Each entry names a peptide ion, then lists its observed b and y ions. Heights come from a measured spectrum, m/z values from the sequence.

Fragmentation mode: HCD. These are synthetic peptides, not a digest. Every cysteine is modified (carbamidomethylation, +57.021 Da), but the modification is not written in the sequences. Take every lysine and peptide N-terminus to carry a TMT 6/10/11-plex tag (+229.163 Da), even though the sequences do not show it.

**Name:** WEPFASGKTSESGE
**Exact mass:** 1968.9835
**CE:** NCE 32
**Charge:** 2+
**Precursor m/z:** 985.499
416.250: 39 (b1+), 545.292: 100 (b2+), 642.345: 3 (b3+), 681.385: 10 (b8++), 713.357: 3 (y12++), 731.908: 6 (b9++)
775.424: 6 (b10++), 789.413: 10 (b4+), 839.946: 26 (b11++), 860.450: 10 (b5+), 883.462: 10 (b12++), 911.972: 6 (b13++)
1023.516: 10 (y8+), 1110.548: 13 (y9+), 1181.585: 10 (y10+), 1425.706: 35 (y12+), 1554.749: 6 (y13+)

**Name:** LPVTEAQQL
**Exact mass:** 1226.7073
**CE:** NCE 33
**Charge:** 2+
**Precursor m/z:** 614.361
132.102: 6 (y1+), 260.160: 26 (y2+), 343.254: 46 (b1+), 388.219: 3 (y3+), 440.307: 2 (b2+), 539.375: 48 (b3+)
640.423: 41 (b4+), 769.466: 100 (b5+), 840.503: 66 (b6+), 968.561: 52 (b7+), 1096.620: 3 (b8+)

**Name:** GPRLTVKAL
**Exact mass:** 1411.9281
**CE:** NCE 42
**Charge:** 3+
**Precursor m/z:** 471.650
132.102: 32 (y1+), 203.139: 18 (y2+), 270.676: 73 (b3++), 287.192: 95 (b1+), 327.218: 5 (b4++), 377.742: 18 (b5++)
427.276: 17 (b6++), 515.353: 5 (y7++), 540.346: 12 (b3+), 560.397: 100 (y3+), 605.905: 6 (b7++), 653.430: 5 (b4+)
659.465: 44 (y4+), 754.477: 9 (b5+), 760.513: 47 (y5+), 853.546: 44 (b6+), 873.597: 21 (y6+)

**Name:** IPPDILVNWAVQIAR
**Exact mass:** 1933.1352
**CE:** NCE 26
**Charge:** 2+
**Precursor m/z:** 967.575
175.119: 2 (y1+), 343.254: 71 (b1+), 440.307: 2 (b2+), 652.387: 10 (b4+), 657.404: 1 (y6+), 796.451: 100 (y14++)
957.526: 2 (y8+), 977.623: 1 (b7+), 1056.595: 2 (y9+), 1169.679: 2 (y10+), 1282.763: 8 (y11+), 1494.843: 2 (y13+)
1591.896: 56 (y14+)

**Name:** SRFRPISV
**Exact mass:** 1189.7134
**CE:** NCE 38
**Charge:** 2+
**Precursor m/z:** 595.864
118.086: 4 (y1+), 205.118: 37 (y2+), 317.202: 10 (b1+), 388.740: 75 (b4++), 415.255: 28 (y4+), 437.266: 7 (b5++)
437.767: 11 (y7++), 473.303: 19 (b2+), 493.809: 42 (b6++), 537.325: 100 (b7++), 571.356: 6 (y5+), 620.372: 10 (b3+)
718.425: 33 (y6+), 776.473: 15 (b4+)

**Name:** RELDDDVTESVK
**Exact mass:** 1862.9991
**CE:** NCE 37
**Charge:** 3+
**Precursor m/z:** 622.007
258.161: 3 (b2++), 314.703: 1 (b3++), 372.216: 22 (b4++), 376.276: 31 (y1+), 386.271: 1 (b1+), 429.730: 28 (b5++)
475.344: 14 (y2+), 487.243: 100 (b6++), 536.777: 9 (b7++), 562.376: 32 (y3+), 587.301: 7 (b8++), 651.822: 8 (b9++)
691.419: 17 (y4+), 695.338: 4 (b10++), 743.425: 4 (b4+), 792.466: 18 (y5+), 858.452: 4 (b5+), 891.535: 7 (y6+)
973.479: 16 (b6+), 1006.562: 4 (y7+), 1072.547: 3 (b7+), 1121.589: 2 (y8+), 1173.595: 1 (b8+), 1302.637: 1 (b9+)

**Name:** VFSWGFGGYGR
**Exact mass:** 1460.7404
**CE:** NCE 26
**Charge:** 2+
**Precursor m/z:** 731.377
175.119: 26 (y1+), 329.239: 100 (b1+), 452.225: 7 (y4+), 476.307: 35 (b2+), 563.339: 19 (b3+), 656.315: 6 (y6+)
713.337: 18 (y7+), 749.418: 20 (b4+), 806.440: 15 (b5+), 899.416: 20 (y8+), 953.508: 15 (b6+), 986.448: 27 (y9+)
1010.530: 13 (b7+), 1067.551: 19 (b8+), 1133.516: 91 (y10+), 1230.615: 11 (b9+), 1287.636: 13 (b10+)

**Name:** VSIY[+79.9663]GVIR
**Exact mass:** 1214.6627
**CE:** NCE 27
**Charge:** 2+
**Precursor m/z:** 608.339
175.119: 100 (y1+), 288.203: 28 (y2+), 329.239: 87 (b1+), 416.271: 10 (b2+), 444.293: 4 (y4+), 529.355: 5 (b3+)
687.323: 9 (y5+), 772.384: 7 (b4+), 800.407: 10 (y6+), 829.406: 12 (b5+), 887.439: 62 (y7+), 928.474: 39 (b6+)
1041.558: 47 (b7+)